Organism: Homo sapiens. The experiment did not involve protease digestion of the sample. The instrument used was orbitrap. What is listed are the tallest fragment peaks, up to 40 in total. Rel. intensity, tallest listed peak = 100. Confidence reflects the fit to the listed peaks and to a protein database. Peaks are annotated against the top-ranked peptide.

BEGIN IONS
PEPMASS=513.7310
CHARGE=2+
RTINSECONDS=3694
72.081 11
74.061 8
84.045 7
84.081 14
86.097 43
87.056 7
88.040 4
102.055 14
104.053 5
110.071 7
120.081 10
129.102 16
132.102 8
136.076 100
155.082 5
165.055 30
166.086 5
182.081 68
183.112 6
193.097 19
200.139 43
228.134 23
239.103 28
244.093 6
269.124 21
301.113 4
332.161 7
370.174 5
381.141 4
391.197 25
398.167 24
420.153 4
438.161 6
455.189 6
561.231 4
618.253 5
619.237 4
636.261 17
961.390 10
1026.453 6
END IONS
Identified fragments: 182.081 y1 +Y | 239.103 y2 +G | 636.261 y6 | 228.134 b2 +NL | 391.197 b3 +Y | 618.253 y6-H2O | 619.237 y6-NH3 | 87.056 a1 | 200.139 a2 | 1026.453 parent | 155.082 int. PG | 244.093 int. NE | 269.124 int. PGN | 301.113 int. GNE | 398.167 int. PGNE | 455.189 int. PGNEG | 84.045 Imm-E-H2O | 86.097 Imm-L/I | 102.055 Imm-E | 136.076 Imm-Y
Candidate: NLYPGNEGY (prob. 0.99)
Mods: none | Molecular formula: C46H63N11O16 | Mass error: +2.0 ppm | Share of listed intensity explained: 71% | Bonds covered: 4 of 8 | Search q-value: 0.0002 | Protein match: Transcription factor SPT20 homolog (SUPT20H, Q8NEM7) | Measured neutral mass: 1025.447 Da